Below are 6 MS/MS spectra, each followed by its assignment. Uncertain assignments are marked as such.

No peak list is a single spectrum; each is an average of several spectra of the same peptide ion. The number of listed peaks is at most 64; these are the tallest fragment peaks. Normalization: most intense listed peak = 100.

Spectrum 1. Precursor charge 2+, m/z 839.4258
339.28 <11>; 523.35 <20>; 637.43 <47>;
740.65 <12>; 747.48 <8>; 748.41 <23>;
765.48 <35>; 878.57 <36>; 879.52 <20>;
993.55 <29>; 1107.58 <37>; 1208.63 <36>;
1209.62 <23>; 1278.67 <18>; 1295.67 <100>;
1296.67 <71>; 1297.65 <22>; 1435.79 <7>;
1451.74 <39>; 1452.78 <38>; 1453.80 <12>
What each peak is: 523.35 y4+, 637.43 y5+, 765.48 y6+, 878.57 y7+, 993.55 y8+, 1107.58 y9+, 1208.63 y10+, 1295.67 y11+, 1451.74 y13+, 747.48 y6-H2O+, 748.41 y6-NH3+, 1278.67 y11-NH3+, 879.52 y7+ M+1, 1209.62 y10+ M+1, 1296.67 y11+ M+1, 1452.78 y13+ M+1
Interpretation: ILGVSTNDLQNNFDK
Confidence: 99%
Modified residues: none
Formula: C72H116N20O26
Order not shown by the fragments: G3-V4, N12-K15

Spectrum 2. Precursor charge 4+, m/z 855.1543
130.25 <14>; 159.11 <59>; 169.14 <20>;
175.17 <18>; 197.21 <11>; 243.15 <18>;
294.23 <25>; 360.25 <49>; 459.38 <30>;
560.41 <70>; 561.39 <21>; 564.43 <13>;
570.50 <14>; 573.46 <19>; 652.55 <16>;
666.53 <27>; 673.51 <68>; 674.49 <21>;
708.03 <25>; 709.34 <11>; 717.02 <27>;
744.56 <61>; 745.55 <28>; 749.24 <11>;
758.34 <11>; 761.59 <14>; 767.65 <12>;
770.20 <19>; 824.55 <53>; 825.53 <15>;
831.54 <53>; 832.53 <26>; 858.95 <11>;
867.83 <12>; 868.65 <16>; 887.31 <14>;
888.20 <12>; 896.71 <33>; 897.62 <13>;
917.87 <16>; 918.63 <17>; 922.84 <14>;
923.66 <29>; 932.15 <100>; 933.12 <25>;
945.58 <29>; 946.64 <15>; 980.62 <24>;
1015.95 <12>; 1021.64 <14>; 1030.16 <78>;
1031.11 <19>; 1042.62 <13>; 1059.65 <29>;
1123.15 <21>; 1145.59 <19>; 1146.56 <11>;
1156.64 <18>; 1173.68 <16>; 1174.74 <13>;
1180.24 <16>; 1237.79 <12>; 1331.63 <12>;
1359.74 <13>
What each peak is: 175.17 y1+, 360.25 y3+, 459.38 y4+, 560.41 y5+, 673.51 y6+, 744.56 y7+, 831.54 y8+, 945.58 y9+, 1059.65 y10+, 1173.68 y11+, 1359.74 y12+, 294.23 b2+, 709.34 b7+, 1145.59 b11+, 573.46 b11++, 1331.63 b12+, 666.53 b12++, 717.02 b13++, 767.65 b14++, 867.83 b16++, 896.71 b17++, 932.15 b18++, 980.62 b19++, 1030.16 b20++, 1123.15 b21++, 1180.24 b22++, 1042.62 y10-NH3+, 1156.64 y11-NH3+, 858.95 b16-H2O++, 824.55 b15++ or b8+, 159.11 immonium W, 561.39 y5+ M+1, 674.49 y6+ M+1, 745.55 y7+ M+1, 832.53 y8+ M+1, 946.64 y9+ M+1, 1146.56 b11+ M+1, 1174.74 y11+ M+1
Interpretation: HRPSSGSN[Deamidated]SSFWTTNSGAPVWNNNSALTVGQR
Confidence: 99%
Modified residues: deamidation on N8
Formula: C145H217N47O50
Organism: Zea mays
Order not shown by the fragments: H1-R2, P3-S7, N8-F11, N15-S16, G30-Q31

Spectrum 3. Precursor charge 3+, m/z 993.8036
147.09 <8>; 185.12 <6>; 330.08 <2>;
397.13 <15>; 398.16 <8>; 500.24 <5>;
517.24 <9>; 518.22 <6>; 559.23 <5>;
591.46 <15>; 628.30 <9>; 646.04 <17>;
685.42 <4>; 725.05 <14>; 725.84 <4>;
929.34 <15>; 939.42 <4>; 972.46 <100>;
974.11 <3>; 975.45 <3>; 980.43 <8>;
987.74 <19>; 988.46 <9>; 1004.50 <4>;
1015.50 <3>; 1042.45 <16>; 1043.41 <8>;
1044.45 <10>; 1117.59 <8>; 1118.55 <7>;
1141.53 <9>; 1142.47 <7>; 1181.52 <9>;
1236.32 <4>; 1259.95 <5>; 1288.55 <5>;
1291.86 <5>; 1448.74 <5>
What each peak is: 147.09 y1+, 397.13 y3+, 725.05 y13++, 517.24 b5+, 929.34 b9+, 1042.45 b10+, 1141.53 b11+, 1288.55 b12+, 500.24 b5-NH3+, 628.30 b6-H2O+, 987.74 parent-H2O+++, 1043.41 b10+ M+1, 1142.47 b11+ M+1
Interpretation: KGTDDEPGEIVM[Oxidation]IEGPIHSSN[Deamidated]VM[Oxidation]LYSK
Confidence: 90%
Modified residues: oxidation on M12, deamidation on N21 and oxidation on M23
Formula: C127H203N31O47S2
Order not shown by the fragments: K1-D5, E6-E9, I13-E14, G15-L24, Y25-S26

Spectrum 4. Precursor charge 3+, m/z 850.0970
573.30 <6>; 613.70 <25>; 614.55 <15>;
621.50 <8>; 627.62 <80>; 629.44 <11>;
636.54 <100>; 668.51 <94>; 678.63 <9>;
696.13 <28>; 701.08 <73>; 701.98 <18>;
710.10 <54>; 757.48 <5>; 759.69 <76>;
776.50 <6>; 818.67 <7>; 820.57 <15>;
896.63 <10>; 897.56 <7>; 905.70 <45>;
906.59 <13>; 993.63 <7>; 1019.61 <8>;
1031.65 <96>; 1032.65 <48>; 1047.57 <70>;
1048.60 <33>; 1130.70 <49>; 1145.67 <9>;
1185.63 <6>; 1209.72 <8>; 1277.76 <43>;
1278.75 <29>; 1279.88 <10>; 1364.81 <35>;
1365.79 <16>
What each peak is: 668.51 y6+, 1031.65 y9+, 1130.70 y10+, 1277.76 y11+, 1364.81 y12+, 820.57 b6+, 1047.57 b8+, 636.54 b10++, 710.10 b11++, 759.69 b12++, 905.70 b14++, 701.08 b11-H2O++, 896.63 b14-H2O++, 1019.61 a8+, 627.62 b10-H2O++ or b15+++, 1032.65 y9+ M+1, 1048.60 b8+ M+1, 1278.75 y11+ M+1, 1365.79 y12+ M+1
Interpretation: FLRNEC[Carbamidomethyl]INHSFVYEAPLPVSR
Confidence: 90%
Modified residues: carbamidomethylation on C6
Formula: C115H174N32O32S
Order not shown by the fragments: F1-C6, I7-N8, Y13-E14, P16-R21

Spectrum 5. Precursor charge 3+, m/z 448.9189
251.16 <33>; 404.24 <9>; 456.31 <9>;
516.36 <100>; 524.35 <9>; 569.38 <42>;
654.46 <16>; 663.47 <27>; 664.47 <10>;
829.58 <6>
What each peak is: 516.36 y4+, 663.47 y5+, 251.16 b2+, 569.38 b5+, 829.58 b7+, 654.46 a6+
Interpretation: IHFGNLFLEVR
Confidence: 90%
Modified residues: none
Formula: C64H97N17O15
Order not shown by the fragments: I1-H2, F3-N5, L8-R11

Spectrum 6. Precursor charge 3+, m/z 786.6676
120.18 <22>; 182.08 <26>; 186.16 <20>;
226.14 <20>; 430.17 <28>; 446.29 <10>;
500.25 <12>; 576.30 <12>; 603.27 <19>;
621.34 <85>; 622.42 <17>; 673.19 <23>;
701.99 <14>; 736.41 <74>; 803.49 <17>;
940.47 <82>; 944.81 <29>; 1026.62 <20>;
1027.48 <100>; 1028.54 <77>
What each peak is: 621.34 y6+, 736.41 y7+, 940.47 y9+, 1027.48 y10+, 430.17 b3+, 603.27 y6-H2O+, 446.29 y4-NH3+ or b9-H3PO4++, 120.18 immonium F, 622.42 y6+ M+1, 1028.54 y10+ M+1
Interpretation: FDS[Phospho]ISSSKGENVSGFDTGNSSR
Confidence: 30%
Also possible: FDSIS[Phospho]SSKGENVSGFDTGNSSR, 10%; FDSISS[Phospho]SKGENVSGFDTGNSSR, 10%; FDSISSS[Phospho]KGENVSGFDTGNSSR, 10%; other, 40%
Too few site-determining ions to place the modification firmly.

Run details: Sampled organism(s): Zea mays. The fragmentation method was HCD. Fragment tolerance: 0.5 m/z.